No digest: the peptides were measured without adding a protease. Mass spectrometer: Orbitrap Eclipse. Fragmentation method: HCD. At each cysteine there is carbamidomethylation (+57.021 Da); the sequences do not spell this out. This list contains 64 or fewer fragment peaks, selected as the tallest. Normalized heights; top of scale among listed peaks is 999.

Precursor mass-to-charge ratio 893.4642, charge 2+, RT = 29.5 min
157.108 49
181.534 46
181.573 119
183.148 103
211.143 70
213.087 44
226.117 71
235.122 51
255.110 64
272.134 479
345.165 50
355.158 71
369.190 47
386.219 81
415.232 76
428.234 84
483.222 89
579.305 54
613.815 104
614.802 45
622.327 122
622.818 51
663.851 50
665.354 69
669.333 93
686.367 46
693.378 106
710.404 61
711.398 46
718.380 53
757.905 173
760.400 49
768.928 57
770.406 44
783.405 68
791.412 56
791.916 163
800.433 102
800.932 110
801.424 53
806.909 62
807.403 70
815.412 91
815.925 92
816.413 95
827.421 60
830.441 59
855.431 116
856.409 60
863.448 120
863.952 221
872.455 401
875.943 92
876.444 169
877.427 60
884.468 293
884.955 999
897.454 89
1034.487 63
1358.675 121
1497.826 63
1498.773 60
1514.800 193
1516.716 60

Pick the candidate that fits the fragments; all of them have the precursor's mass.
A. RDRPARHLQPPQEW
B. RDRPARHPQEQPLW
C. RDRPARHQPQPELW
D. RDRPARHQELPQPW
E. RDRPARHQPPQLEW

Answer: B
Matches (b and y ions) = 9 for A, 11 for B, 9 for C, 9 for D and 9 for E.

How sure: 99%
Peak annotations: y3 +PLW at 415.232; y7 at 897.454; y8 +H at 1034.487; y11 +PAR at 1358.675; y12 +R at 1514.800; y12^2 at 757.905; y13^2 +D at 815.412; b2 +RD at 272.134; b3 +R at 428.234; b10^2 at 622.327; b13^2 +QPL at 791.412; y10-NH3^2 at 622.818; y13-NH3^2 at 806.909; b2-NH3 at 255.110; b5-NH3 at 579.305; b7-NH3 at 872.455; b10-NH3^2 at 613.815; prec-H2O^2 at 884.468; prec-NH3^2 at 884.955; int PL-CO at 183.148; int PL at 211.143; int PQ at 226.117; int PQE at 355.158; y13-NH3^2 M+1 at 807.403